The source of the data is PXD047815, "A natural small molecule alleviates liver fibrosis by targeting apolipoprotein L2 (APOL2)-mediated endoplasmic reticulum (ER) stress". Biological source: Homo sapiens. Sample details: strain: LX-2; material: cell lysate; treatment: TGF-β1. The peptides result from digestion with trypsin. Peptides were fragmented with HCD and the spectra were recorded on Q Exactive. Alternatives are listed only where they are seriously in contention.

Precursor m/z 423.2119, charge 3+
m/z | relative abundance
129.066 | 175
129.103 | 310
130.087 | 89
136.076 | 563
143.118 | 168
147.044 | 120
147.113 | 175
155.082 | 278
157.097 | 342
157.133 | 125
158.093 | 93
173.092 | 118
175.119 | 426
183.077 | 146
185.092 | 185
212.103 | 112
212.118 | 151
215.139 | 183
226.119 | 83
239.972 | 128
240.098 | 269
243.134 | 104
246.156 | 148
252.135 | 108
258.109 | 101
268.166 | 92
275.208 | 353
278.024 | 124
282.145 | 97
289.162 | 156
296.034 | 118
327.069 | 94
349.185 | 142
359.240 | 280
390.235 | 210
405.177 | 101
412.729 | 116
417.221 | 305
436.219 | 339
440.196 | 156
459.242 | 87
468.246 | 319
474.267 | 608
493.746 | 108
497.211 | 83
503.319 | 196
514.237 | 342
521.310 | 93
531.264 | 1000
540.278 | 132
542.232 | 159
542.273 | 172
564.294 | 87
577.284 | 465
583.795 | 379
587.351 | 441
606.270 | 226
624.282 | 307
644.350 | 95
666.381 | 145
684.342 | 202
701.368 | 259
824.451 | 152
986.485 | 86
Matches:
- SPPPGMGLNQNR, 99%
Modifications: none | Formula: C52H86N18O17S | Calculated mass: 1266.6139 Da | Error: -0.0 ppm | Backbone bonds with an ion: 9 of 11 | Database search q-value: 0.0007 | Protein match: Splicing factor, proline- and glutamine-rich (SFPQ, P23246) | Position in protein: 33-44 | Neutral mass: 1266.614 Da | Stretches of unproven order: S1-P2, P4-G5
Marked peaks: a_2 (157.097) | y_1-NH3 (158.093) | y_1 (175.119) | b_2 (185.092) | internal PPG (252.135) | b_3 (282.145) | y_2 (289.162) | internal PPPG (349.185) | y_3 (417.221) | b_5 (436.219) | internal PPGMG (440.196) | y_9²⁺ (493.746) | y_4-NH3 (514.237) | y_4 (531.264) | y_10²⁺ (542.273) | b_7-H2O (606.270) | b_7 (624.282) | y_5 (644.350) | y_6-NH3 (684.342) | y_6 (701.368) | y_9 (986.485)